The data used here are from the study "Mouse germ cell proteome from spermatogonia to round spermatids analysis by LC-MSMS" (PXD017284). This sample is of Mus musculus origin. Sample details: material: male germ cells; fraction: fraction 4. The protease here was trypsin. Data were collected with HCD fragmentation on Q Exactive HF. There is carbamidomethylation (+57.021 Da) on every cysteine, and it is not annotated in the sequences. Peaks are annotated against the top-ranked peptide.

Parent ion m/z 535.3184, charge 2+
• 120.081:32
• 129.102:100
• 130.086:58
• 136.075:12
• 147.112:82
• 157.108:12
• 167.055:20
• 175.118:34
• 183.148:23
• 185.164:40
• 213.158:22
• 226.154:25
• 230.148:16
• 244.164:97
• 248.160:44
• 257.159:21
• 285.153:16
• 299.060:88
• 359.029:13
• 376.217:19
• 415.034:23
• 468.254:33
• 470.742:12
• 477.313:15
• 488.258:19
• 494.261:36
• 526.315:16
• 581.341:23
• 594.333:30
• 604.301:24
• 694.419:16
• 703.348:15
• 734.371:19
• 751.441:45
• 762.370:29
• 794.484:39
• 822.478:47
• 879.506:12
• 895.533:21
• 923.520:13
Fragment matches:
- y_1-18, 129.102
- y_1-17, 130.086
- y_1, 147.112
- y_2-18, 230.148
- y_2, 248.160
- y_4, 376.217
- b_4, 468.254
- precursor-18(2+), 526.315
- b_5, 581.341
- b_6, 694.419
- b_7, 751.441
- a_8, 794.484
- b_8, 822.478
- a_9, 895.533
- b_9, 923.520
Suggested sequence: RPVDLLGATK (prob. 99%)
PTMs: none | Theoretical neutral mass: 1068.6291 Da | Precursor mass error: -6.4 ppm | Explained intensity: 45% | Backbone bonds with an ion: 6 of 9 | Protein match: Protein DOP1B (Dop1b, Q3UHQ6) | Taxon: Mus musculus | Measured neutral mass: 1068.622 Da | Residues whose order the peaks leave open: R1-D4